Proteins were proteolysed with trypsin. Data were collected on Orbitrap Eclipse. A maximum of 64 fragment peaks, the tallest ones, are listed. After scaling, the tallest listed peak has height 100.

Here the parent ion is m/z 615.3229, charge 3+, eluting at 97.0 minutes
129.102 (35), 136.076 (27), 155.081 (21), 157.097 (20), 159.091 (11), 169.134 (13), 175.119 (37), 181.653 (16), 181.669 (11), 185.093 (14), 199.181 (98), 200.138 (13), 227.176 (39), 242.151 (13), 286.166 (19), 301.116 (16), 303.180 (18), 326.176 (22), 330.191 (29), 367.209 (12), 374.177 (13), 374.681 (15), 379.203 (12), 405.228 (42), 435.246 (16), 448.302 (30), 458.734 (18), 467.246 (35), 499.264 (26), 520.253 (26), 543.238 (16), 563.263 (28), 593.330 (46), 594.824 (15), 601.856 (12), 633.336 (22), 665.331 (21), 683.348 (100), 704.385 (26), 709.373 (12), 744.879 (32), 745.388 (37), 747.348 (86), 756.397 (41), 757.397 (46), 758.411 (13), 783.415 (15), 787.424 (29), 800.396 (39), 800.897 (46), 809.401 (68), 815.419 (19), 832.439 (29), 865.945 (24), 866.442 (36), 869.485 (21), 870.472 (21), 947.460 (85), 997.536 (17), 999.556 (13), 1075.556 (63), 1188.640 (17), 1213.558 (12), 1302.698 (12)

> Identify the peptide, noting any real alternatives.
ILEGENLKDQALDMVR, probability 0.99

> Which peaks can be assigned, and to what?
175.119 = y1, 199.181 = a2, 227.176 = b2, 301.116 = internal-GEN, 405.228 = y3, 520.253 = y4, 594.824 = y10^2, 633.336 = y5, 744.879 = y13^2, 800.396 = y14-H2O^2, 800.897 = y14-H2O^2 13C, 809.401 = y14^2, 832.439 = y7, 865.945 = y15^2, 866.442 = y15^2 13C, 947.460 = y8, 1075.556 = y9, 1188.640 = y10, 1302.698 = y11

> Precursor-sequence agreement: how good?
The expected m/z is 615.3243, making the error -2.2 ppm.